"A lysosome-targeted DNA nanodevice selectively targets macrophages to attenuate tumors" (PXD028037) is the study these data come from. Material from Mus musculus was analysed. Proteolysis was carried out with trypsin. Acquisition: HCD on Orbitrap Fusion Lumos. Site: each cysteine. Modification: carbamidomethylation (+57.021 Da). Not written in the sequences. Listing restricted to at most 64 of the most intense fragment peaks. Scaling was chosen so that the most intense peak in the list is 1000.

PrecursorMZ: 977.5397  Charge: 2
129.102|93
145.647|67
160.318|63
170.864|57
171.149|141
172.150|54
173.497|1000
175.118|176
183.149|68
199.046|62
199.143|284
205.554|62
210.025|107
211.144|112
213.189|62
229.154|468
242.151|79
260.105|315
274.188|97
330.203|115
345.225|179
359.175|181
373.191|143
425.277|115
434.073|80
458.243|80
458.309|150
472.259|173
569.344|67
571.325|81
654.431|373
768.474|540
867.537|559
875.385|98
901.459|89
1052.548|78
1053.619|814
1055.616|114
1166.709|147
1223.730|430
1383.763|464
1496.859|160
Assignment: VVMQLCGLWVNPVLAVR, probability 99%
PTMs: only the fixed ones; Calculated mass: 1953.0692 Da; Matched intensity: 66%; Bond coverage: 13 of 16; Protein: DENN domain-containing protein 4C (Dennd4c, A6H8H2); Neutral mass: 1953.065 Da; Order not shown by the fragments: M3-Q4, P12-V13
Fragment annotation:
129.102|93 (n/a)
145.647|67 (n/a)
160.318|63 (n/a)
170.864|57 (n/a)
171.149|141 (a2)
172.150|54 (n/a)
173.497|1000 (n/a)
175.118|176 (y1)
183.149|68 (n/a)
199.046|62 (n/a)
199.143|284 (b2)
205.554|62 (n/a)
210.025|107 (n/a)
211.144|112 (n/a)
213.189|62 (n/a)
229.154|468 (n/a)
242.151|79 (internal-QL)
260.105|315 (internal-MQ)
274.188|97 (y2)
330.203|115 (n/a)
345.225|179 (y3)
359.175|181 (internal-VMQ)
373.191|143 (internal-MQL)
425.277|115 (n/a)
434.073|80 (n/a)
458.243|80 (b4)
458.309|150 (y4)
472.259|173 (internal-VMQL)
569.344|67 (n/a)
571.325|81 (b5)
654.431|373 (y6)
768.474|540 (y7)
867.537|559 (y8)
875.385|98 (n/a)
901.459|89 (b8)
1052.548|78 (n/a)
1053.619|814 (y9)
1055.616|114 (n/a)
1166.709|147 (y10)
1223.730|430 (y11)
1383.763|464 (y12)
1496.859|160 (y13)